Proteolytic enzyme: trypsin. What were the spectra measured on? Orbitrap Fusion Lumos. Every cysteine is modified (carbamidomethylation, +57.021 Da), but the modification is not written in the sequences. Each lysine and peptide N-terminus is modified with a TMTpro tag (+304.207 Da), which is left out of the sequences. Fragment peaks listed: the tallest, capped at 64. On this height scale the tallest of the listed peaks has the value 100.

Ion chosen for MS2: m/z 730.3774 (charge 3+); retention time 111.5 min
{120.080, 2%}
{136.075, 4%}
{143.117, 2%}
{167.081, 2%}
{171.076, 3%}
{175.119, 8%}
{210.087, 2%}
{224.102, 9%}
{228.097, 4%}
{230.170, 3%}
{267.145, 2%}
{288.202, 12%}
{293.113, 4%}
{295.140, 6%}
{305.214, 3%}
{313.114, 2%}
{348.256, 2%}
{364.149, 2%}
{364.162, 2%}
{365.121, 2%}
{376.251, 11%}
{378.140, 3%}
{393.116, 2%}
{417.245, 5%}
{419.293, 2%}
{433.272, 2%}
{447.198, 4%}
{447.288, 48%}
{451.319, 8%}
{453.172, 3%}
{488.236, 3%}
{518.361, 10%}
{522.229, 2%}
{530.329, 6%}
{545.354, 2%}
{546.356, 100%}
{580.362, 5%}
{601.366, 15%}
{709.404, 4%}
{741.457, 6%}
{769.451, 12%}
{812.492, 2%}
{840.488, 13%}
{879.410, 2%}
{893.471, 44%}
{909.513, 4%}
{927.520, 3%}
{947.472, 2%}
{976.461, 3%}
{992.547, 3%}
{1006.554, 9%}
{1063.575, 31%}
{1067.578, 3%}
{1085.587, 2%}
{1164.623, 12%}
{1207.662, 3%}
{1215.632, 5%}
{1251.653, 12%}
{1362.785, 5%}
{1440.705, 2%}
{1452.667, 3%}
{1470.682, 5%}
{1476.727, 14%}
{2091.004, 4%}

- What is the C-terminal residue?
  Arginine (R)

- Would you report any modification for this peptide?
  Yes, the peptide is modified: phosphorylation on S5.

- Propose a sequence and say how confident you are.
  AAVPS[+79.9663]GASTGIYEALELR
Confidence: 99%

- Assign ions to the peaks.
  136.075 → Y immonium
175.119 → y(1)
288.202 → y(2)
293.113 → int(YE)
305.214 → whole tag
348.256 → a(1)
364.149 → int(YEA)
376.251 → b(1)
393.116 → int(PS[+79.9663]GA)
417.245 → y(3)
419.293 → a(2)
447.288 → b(2)
518.361 → a(3)
530.329 → y(4)
546.356 → b(3)
601.366 → y(5)
769.451 → b(6)-98
840.488 → b(7)-98
893.471 → y(7)
927.520 → b(8)-98
1006.554 → y(8)
1063.575 → y(9)
1085.587 → b(10)-98
1164.623 → y(10)
1251.653 → y(11)

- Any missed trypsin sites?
  Zero missed sites.